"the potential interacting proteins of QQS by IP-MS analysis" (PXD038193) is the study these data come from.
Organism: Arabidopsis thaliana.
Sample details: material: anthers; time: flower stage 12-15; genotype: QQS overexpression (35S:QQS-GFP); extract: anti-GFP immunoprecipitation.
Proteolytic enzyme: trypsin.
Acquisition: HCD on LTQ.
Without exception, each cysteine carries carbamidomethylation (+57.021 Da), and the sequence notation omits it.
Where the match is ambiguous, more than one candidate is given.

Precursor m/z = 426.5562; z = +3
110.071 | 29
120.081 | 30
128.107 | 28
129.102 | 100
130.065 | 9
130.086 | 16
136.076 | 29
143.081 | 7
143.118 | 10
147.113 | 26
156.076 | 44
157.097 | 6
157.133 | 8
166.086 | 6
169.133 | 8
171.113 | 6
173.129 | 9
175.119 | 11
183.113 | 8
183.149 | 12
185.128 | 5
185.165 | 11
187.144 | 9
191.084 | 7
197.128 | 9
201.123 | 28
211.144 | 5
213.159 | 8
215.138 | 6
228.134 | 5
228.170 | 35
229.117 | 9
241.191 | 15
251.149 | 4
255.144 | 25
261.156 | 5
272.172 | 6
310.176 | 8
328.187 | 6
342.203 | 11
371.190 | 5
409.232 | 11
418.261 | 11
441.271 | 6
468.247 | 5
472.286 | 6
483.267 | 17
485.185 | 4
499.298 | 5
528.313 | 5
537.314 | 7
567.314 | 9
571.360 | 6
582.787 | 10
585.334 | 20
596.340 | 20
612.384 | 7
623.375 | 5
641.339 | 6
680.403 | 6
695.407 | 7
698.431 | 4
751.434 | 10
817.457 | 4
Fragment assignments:
  147.113 y1
  310.176 y2
  468.247 y4
  567.314 y5
  680.403 y6
  817.457 y7
  409.232 y7^2+
  582.787 y10^2+
  201.123 b2
  129.102 y1-H2O
  130.086 y1-NH3
  183.113 b2-H2O
  173.129 a2
  485.185 internal-SMEH
  110.071 immonium H
  136.076 immonium Y
Candidates:
- LSMEHIVSAYK (confidence 99%)
Modifications: none | Formula: C57H92N14O17S | Calculated monoisotopic mass: 1276.6486 Da | Matched intensity: 37% | Bond coverage: 8 of 10 | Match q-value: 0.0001 | Measured neutral mass: 1276.647 Da | Stretches of unproven order: M3-E4, S8-A9